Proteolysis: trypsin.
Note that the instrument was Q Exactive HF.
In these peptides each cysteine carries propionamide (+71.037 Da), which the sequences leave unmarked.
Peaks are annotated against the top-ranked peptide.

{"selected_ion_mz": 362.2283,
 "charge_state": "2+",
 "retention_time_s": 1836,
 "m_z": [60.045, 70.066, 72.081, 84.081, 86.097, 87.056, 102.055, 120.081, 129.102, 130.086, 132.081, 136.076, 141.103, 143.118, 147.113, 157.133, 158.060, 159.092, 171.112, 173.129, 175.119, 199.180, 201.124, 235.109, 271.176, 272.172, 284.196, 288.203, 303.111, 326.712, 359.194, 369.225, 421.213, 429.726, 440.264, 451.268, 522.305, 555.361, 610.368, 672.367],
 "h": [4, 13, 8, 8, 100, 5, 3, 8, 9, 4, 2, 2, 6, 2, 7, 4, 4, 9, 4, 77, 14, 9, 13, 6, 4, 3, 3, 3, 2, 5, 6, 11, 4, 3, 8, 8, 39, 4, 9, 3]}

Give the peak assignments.
175.119 → y1
272.172 → y2
369.225 → y3
440.264 → y4
610.368 → y6
171.112 → b2
284.196 → b3
143.118 → a2
70.066 → imm P
86.097 → imm L/I

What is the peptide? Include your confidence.
LGLAPPR, probability 99%